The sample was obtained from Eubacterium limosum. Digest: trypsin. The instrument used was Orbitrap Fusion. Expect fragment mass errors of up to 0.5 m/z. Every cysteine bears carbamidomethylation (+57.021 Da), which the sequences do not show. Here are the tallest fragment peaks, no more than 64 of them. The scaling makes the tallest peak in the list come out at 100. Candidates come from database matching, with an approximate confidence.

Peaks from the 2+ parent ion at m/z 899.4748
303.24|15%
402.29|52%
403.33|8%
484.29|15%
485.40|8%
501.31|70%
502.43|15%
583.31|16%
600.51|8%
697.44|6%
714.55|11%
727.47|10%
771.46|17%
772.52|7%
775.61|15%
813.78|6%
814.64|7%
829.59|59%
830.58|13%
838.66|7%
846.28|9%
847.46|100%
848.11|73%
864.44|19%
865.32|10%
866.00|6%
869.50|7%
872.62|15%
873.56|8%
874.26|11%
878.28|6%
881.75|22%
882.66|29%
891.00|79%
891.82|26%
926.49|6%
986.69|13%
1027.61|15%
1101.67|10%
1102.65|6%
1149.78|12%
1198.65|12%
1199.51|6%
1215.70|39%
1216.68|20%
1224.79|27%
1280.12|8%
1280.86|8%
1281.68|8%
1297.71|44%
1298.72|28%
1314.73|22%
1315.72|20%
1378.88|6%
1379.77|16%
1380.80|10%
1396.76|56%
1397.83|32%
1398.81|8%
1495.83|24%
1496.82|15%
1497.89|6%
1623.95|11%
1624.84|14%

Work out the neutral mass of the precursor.
1796.935 Da, from (m/z − 1.00728) × 2.

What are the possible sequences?
AVEAIVNDNTGNVVVQR
Est. probability: 99%

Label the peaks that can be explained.
303.24 y2 +QR, 402.29 y3 +V, 501.31 y4 +V, 600.51 y5 +V, 771.46 y7 +GN, 872.62 y8 +T, 986.69 y9 +N, 1101.67 y10 +D, 1215.70 y11 +N, 1314.73 y12 +V, 814.64 y15(2+) +EAI, 484.29 b5, 583.31 b6 +V, 926.49 b9 +NDN, 1027.61 b10 +T, 1198.65 b12 +GN, 1297.71 b13 +V, 1396.76 b14 +V, 1495.83 b15 +V, 1623.95 b16 +Q, 1378.88 b14-H2O, 1379.77 b14-NH3, 714.55 y6 or y13(2+), 403.33 y3 isotope, 502.43 y4 isotope, 772.52 y7 isotope, 873.56 y8 isotope, 1102.65 y10 isotope, 1199.51 b12 isotope, 1216.68 y11 isotope, 1298.72 b13 isotope, 1315.72 y12 isotope, 1380.80 b14-NH3 isotope, 1397.83 b14 isotope, 1496.82 b15 isotope, 1624.84 b16 isotope

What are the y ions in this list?
y2, y3, y4, y5, y7, y8, y9, y10, y11, y12 and y15.

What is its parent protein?
ATP-dependent 6-phosphofructokinase (pfkA, A0AAC9QW46), residues 270 to 286.

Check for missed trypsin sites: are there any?
None were missed.

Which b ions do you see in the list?
b5, b6, b9, b10, b12, b13, b14, b15 and b16.